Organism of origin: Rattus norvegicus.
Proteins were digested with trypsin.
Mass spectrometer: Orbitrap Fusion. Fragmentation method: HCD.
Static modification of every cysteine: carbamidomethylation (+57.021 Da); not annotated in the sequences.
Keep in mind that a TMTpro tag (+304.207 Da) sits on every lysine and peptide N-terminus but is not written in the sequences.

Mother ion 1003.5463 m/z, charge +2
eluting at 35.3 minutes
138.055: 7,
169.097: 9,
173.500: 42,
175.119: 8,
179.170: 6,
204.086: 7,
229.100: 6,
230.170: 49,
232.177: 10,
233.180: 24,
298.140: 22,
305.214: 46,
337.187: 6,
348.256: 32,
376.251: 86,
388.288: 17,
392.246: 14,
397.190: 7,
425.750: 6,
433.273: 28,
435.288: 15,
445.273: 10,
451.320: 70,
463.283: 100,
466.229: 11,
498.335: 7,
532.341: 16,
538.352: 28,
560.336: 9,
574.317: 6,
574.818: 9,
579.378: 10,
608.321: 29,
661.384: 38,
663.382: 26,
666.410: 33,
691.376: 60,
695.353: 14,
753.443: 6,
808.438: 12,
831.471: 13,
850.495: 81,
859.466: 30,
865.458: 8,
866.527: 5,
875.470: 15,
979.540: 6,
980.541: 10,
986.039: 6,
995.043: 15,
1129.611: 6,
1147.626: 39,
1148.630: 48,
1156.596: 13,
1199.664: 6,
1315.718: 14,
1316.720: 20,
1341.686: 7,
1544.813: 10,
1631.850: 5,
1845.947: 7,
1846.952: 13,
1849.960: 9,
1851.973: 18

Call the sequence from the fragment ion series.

Precursor m/z = 1003.5463, charge = 2+, neutral mass = 2005.078 Da.

Here is the y series, read from the C-terminus and starting from water plus a proton (19.018):
y1 451.320: +432.302 = K(+304.21)
y2 579.378: +128.058 = Q
y3 666.410: +87.032 = S
y4 753.443: +87.033 = S
y5 850.495: +97.052 = P
y6 979.540: +129.045 = E
y8 1147.626: +168.086 = a mass that would fit A + P
y10 1315.718: +168.092 = a mass that would fit A + P
Intact peptide (MH+) less the final y ion: 690.37 = a gap of unknown composition

b series read N-terminus first; origin at a proton (1.007):
b1 376.251: +375.244 = A with the terminal +304.21
b2 463.283: +87.032 = S
b3 560.336: +97.053 = P
b4 691.376: +131.040 = M
b6 859.466: +168.090 = a mass that would fit A + P
b 1156.596: +297.130 = a gap of unknown composition

Partial sequence: ASPM<gap 168.090><gap 168.086>EPSSQK.

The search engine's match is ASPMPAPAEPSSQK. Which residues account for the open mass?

PA weighs 168.090, for the gap of 168.090.
PA weighs 168.090, for the gap of 168.086.
Total: 2005.080 Da calculated, 2005.078 Da from the precursor.

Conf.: confident, 99%
Peak annotations:
y_1: 451.320
y_2: 579.378
y_3: 666.410
y_4: 753.443
y_5: 850.495
y_6: 979.540
y_8: 1147.626
y_8++: 574.317
y_10: 1315.718
b_1: 376.251
b_2: 463.283
b_3: 560.336
b_4: 691.376
b_6: 859.466
b_9: 1156.596
y_8-H2O: 1129.611
b_2-H2O: 445.273
a_1: 348.256
a_2: 435.288
a_3: 532.341
a_4: 663.382
a_6: 831.471
int. PA: 169.097
int. PM: 229.100
int. PAE: 298.140
int. PAPA: 337.187
int. PMPA: 397.190
int. PAPAE: 466.229
tag ion: 305.214
y_8 13C: 1148.630
y_10 13C: 1316.720